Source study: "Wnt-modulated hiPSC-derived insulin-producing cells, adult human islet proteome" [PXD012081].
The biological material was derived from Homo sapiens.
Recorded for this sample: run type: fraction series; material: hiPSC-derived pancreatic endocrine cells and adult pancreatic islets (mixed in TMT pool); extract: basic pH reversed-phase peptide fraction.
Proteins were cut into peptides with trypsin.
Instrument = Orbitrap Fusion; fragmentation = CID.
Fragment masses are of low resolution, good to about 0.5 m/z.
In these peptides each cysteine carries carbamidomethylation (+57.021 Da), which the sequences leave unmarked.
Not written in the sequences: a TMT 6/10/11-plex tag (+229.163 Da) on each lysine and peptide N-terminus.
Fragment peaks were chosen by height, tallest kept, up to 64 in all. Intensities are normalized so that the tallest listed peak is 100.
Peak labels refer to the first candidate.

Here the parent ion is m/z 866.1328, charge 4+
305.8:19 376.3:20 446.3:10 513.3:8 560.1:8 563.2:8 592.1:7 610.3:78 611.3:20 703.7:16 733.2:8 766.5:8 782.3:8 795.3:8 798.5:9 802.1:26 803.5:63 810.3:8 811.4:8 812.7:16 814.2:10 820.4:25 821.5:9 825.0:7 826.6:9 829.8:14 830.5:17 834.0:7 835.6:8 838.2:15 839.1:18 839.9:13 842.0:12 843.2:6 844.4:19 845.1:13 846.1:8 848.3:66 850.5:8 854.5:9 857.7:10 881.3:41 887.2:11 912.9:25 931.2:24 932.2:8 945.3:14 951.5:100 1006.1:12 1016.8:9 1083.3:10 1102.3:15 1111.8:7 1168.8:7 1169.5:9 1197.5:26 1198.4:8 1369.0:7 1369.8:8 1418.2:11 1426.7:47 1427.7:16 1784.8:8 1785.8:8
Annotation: no ion series assigned
Leading candidate: no reliable match